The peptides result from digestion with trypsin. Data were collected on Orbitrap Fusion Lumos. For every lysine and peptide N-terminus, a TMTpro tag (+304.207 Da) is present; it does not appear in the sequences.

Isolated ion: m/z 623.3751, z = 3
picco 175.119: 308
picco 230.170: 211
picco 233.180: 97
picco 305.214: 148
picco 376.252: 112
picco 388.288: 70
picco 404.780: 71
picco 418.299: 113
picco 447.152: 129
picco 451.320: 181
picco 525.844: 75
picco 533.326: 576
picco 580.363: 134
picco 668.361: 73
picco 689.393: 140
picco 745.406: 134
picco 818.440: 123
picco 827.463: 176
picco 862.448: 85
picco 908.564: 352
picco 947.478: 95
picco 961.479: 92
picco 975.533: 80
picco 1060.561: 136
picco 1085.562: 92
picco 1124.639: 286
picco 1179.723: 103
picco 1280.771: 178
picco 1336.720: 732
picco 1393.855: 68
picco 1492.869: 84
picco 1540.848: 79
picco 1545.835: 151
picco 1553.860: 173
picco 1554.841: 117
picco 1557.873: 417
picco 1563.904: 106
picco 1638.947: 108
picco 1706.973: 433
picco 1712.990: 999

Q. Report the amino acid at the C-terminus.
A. Arginine, i.e. R.

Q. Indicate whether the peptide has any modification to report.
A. No, there is none to report.

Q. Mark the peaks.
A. 175.12 -> y1 +R, 689.39 -> y6, 818.44 -> y7 +E, 947.48 -> y8 +E, 1060.56 -> y9 +L, 1492.87 -> y10 +K, 376.25 -> b1 +A, 404.78 -> b2(2+) +K, 525.84 -> b4(2+) +LE, 1179.72 -> b5 +E, 1280.77 -> b6 +T, 1393.86 -> b7 +I, 305.21 -> intact tag

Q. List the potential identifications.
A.
1. AKLEETITQAR (prob. 0.99)

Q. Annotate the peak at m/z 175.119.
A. Ion: y1. m/z: 175.119. Corresponds to the last residue (R), charge 1+.

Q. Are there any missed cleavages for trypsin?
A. 1, located after K2.